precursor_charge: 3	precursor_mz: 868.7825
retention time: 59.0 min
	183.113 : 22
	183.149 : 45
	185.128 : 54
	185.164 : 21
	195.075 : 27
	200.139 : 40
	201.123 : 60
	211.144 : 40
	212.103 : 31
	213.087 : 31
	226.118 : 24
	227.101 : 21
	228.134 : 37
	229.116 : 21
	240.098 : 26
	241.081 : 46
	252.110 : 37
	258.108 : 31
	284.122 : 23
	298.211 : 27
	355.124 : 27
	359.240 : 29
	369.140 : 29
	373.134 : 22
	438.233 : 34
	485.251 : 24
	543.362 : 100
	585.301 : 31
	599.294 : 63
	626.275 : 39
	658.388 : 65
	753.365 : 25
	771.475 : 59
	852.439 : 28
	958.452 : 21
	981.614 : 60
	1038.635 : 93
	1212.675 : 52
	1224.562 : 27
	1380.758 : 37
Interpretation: VTFHNPGVQEDPAC[+71.0371]GPLLDAIAIR (medium)
Fragment ions: {"183.113": "b2-H2O", "183.149": "internal-PL-CO", "185.128": "internal-AI", "200.139": "internal-VQ-CO", "201.123": "b2", "211.144": "internal-PL", "212.103": "internal-NP", "213.087": "internal-DP", "228.134": "internal-VQ", "229.116": "internal-LD", "240.098": "internal-QE-H2O", "252.110": "internal-HN", "258.108": "internal-QE", "284.122": "internal-DPA", "298.211": "internal-IAI", "355.124": "internal-QED-H2O", "359.240": "y3", "373.134": "internal-QED", "485.251": "b4", "543.362": "y5", "599.294": "b5", "626.275": "internal-PGVQED", "658.388": "y6", "753.365": "b7", "771.475": "y7", "852.439": "b8", "981.614": "y9", "1038.635": "y10", "1212.675": "y11", "1224.562": "b11", "1380.758": "y13"}

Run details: The protease used was trypsin. Fragmentation by HCD.